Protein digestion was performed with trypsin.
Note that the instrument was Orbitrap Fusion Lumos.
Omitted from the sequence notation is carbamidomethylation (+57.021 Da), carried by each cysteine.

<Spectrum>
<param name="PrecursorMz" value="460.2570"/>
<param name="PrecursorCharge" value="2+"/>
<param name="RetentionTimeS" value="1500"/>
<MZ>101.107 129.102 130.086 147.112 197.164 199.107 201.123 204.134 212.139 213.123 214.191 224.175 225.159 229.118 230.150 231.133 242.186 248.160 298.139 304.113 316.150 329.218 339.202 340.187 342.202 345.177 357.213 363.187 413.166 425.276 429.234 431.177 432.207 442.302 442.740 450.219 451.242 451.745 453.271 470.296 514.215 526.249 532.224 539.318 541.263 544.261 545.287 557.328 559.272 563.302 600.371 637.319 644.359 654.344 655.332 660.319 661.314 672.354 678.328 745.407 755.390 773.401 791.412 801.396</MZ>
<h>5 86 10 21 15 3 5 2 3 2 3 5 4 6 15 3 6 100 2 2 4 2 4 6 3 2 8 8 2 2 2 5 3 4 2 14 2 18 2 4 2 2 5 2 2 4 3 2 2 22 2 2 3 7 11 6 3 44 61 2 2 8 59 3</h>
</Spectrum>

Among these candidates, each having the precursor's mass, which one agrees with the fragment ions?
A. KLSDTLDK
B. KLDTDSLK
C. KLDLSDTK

Best fit: C

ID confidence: high
Matched peaks:
y1 147.112
y2 248.160
y3 363.187
y4 450.219
y5 563.302
y6 678.328
y7 791.412
b2 242.186
b3 357.213
b4 470.296
b5 557.328
b6 672.354
b7 773.401
y1-18 129.102
y1-17 130.086
y2-18 230.150
y2-17 231.133
y3-18 345.177
y4-18 432.207
y5-18 545.287
y6-18 660.319
b2-18 224.175
b2-17 225.159
b3-18 339.202
b3-17 340.187
b4-17 453.271
b5-18 539.318
b6-18 654.344
b6-17 655.332
b7-18 755.390
a1 101.107
a2 214.191
a3 329.218
a4 442.302
a6 644.359
a7 745.407
precursor-17^2 451.745
int(LS) 201.123
int(LD) 229.118
int(DLS-18) 298.139
int(SDT) 304.113
int(DLS) 316.150
int(LDL) 342.202
int(LDLS) 429.234
int(DLSD) 431.177